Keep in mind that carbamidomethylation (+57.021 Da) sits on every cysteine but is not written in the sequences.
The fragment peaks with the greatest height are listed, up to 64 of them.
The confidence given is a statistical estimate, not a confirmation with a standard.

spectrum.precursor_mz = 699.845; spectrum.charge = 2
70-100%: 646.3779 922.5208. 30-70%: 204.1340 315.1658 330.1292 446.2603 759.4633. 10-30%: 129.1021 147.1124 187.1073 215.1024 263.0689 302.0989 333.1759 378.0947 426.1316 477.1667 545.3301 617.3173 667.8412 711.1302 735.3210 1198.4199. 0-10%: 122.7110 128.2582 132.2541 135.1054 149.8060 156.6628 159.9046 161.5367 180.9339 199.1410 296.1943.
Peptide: VDDM[Oxidation]YITVIEGK
Confidence: 0.99
PTMs: oxidation on M4; Elemental formula: C61H99N13O22S; Calculated mass: 1397.6748 Da; Observed mass: 1397.675 Da; Stretches of unproven order: V1-D2
Peaks accounted for: 129.10: y1-H2O; 147.11: y1; 187.11: a2; 204.13: y2; 215.10: b2; 263.07: internal-DM[Oxidation]; 315.17: y3-H2O; 330.13: b3; 333.18: y3; 378.09: internal-DDM[Oxidation]; 426.13: internal-DM[Oxidation]Y; 446.26: y4; 477.17: b4; 545.33: y5; 646.38: y6; 667.84: precursor-CH4SO 2+; 759.46: y7; 922.52: y8

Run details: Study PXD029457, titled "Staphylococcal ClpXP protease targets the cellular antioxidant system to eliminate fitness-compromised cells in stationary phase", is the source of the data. The sample material stems from Staphylococcus aureus. Cleaved with trypsin. Run on Orbitrap Fusion Lumos.